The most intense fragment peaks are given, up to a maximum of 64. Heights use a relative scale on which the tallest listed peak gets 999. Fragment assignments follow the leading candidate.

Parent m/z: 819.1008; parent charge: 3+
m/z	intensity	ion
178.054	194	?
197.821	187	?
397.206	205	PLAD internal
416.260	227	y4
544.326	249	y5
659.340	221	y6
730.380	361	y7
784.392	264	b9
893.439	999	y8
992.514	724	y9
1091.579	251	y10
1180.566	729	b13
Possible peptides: {"AVGVDAAEAPLADLAVVYADQAAVR": 0.90}
Mods: none
Molecular formula: C108H175N29O36
Explained intensity: 92%
Protein: Dipeptidyl aminopeptidase/acylaminoacyl-peptidase (RAM_31305, A0A9R0P1X9)
Precursor neutral mass: 2454.281 Da
Residues the ladder does not order: A1-A9, P10-D13, L14-A15, A22-R25

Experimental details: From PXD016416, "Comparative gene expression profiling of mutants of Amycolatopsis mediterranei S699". The specimen is from Amycolatopsis mediterranei S699. Recorded for this sample: material: cells. For digestion, trypsin was used. These spectra were measured on Q Exactive.